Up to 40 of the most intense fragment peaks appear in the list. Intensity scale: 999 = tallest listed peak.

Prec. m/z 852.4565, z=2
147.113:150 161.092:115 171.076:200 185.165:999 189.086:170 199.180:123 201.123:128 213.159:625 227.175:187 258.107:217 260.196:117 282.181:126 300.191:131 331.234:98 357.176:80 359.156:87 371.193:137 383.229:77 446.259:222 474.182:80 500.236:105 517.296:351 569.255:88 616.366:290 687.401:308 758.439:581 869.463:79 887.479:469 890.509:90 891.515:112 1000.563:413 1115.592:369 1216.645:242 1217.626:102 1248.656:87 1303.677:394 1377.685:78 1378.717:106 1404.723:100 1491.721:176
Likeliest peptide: VLSTSTDLEAAVADALK, almost certain, 99%
PTMs: none
Formula: C73H126N18O28
Bonds covered: 15 of 16
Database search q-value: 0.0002
Labelled peaks:
147.113,y1
260.196,y2
331.234,y3
446.259,y4
517.296,y5
616.366,y6
687.401,y7
758.439,y8
887.479,y9
1000.563,y10
1115.592,y11
1216.645,y12
1303.677,y13
1404.723,y14
213.159,b2
300.191,b3
869.463,y9-18
282.181,b3-18
383.229,b4-18
185.165,a2
161.092,internal ST-28
171.076,internal ST-18
189.086,internal ST
201.123,internal LS
258.107,internal ADA
357.176,internal AVAD
371.193,internal EAAV

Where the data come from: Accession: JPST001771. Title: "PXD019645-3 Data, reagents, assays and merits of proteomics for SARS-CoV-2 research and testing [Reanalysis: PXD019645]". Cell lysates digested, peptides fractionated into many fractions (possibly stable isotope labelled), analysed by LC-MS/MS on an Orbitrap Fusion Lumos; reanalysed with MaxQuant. Experimental condition: material: cells. Proteolytic enzyme: trypsin. Instrument of acquisition: Orbitrap Fusion Lumos.